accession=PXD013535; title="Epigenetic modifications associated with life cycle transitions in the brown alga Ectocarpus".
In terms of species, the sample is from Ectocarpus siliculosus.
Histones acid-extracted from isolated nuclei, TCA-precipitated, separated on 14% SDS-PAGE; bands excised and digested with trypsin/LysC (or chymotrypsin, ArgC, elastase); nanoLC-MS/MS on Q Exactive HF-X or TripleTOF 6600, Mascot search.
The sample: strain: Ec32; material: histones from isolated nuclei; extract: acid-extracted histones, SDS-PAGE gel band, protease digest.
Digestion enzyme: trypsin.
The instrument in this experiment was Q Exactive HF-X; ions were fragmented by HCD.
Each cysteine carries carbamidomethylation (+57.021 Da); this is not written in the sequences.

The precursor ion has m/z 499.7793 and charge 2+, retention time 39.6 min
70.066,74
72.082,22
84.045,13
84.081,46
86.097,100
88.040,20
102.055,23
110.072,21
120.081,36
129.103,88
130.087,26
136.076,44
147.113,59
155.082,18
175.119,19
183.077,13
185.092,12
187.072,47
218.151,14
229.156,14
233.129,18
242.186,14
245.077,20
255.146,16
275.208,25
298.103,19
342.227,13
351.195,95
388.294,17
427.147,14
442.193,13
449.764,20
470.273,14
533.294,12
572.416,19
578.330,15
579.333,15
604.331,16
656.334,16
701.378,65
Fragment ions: imm(L/I) 86.097 | y1-H2O 129.103 | y1 147.113 | imm(K-NH3) 84.081 | y1-NH3 130.087 | y2 275.208 | imm(E) 102.055 | imm(D) 88.040 | b3 298.103 | y5 572.416 | a2 155.082 | y3 388.294 | b4 427.147 | y6-H2O++ 342.227 | b2 183.077 | a1 84.045
Proposed peptide: [Gln->pyro-Glu]-QADEALLKK, near certain
Modifications: cyclisation to pyroglutamate on the N-terminus | Theoretical neutral mass: 997.5444 Da | Mass error: -0.4 ppm | Share of listed intensity explained: 44% | Backbone bonds with an ion: 6 of 8 | From protein: Nucleoside diphosphate kinase (NDK, D8LIL8) | Location: 93-101 | Taxon: Ectocarpus siliculosus | Precursor neutral mass: 997.544 Da